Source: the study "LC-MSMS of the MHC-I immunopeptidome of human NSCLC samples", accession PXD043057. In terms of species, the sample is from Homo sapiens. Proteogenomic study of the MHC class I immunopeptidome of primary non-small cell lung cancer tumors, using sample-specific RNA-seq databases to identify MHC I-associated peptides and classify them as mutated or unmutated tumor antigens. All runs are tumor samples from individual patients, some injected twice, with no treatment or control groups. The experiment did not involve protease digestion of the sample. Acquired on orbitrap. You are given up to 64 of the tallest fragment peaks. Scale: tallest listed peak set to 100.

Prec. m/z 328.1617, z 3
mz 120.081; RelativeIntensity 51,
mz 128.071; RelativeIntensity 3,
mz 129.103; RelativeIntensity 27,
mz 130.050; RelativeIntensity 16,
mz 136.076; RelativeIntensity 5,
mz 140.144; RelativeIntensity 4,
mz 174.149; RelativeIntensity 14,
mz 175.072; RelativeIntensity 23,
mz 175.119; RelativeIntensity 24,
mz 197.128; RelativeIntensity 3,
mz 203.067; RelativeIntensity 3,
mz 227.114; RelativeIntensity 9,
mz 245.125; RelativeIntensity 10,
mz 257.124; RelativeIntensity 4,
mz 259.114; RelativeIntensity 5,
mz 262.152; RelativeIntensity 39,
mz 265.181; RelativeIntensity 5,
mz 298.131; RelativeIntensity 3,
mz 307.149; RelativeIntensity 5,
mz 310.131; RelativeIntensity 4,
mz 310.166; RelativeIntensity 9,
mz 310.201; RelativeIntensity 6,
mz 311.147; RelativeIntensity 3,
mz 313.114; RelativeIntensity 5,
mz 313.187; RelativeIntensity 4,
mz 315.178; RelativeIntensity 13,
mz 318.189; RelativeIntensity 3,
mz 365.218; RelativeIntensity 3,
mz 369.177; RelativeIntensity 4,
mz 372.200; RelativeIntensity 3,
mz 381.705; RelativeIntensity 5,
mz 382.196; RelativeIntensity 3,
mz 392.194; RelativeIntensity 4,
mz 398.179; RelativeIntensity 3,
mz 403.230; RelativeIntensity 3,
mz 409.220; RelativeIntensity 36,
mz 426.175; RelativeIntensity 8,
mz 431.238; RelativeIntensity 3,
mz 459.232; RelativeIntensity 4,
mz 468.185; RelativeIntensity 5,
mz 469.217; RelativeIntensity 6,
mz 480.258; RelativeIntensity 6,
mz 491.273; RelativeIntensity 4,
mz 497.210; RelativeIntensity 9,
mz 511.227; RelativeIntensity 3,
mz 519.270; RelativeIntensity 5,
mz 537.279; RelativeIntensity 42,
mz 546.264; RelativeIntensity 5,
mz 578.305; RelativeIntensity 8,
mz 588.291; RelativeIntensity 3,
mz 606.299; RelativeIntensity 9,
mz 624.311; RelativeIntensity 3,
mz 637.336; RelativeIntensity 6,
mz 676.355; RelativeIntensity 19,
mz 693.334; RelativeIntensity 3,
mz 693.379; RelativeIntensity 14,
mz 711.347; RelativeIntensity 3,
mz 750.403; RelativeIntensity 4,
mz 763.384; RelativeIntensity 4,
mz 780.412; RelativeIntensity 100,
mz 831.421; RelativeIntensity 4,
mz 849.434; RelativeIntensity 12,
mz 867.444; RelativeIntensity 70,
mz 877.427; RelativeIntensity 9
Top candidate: DSSRGAFSR
Probability correct: 99%
Mass error: +0.5 ppm
Cleavages seen: 8 of 8
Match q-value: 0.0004
Source protein: Cytohesin-interacting protein (CYTIP, O60759)
Protein positions: 268-276
Organism: Homo sapiens
Measured neutral mass: 981.463 Da
Ion assignments: 120.081 [Imm-F], 175.072 [a2], 175.119 [y1], 203.067 [b2], 245.125 [y2-NH3], 262.152 [y2], 372.200 [internal SRGA], 381.705 [y7-H2O++], 382.196 [y7-NH3++], 392.194 [y3-NH3], 409.220 [y3], 480.258 [y4], 519.270 [y5-H2O], 537.279 [y5], 676.355 [y6-NH3], 693.379 [y6], 763.384 [y7-NH3], 780.412 [y7], 849.434 [y8-H2O], 867.444 [y8]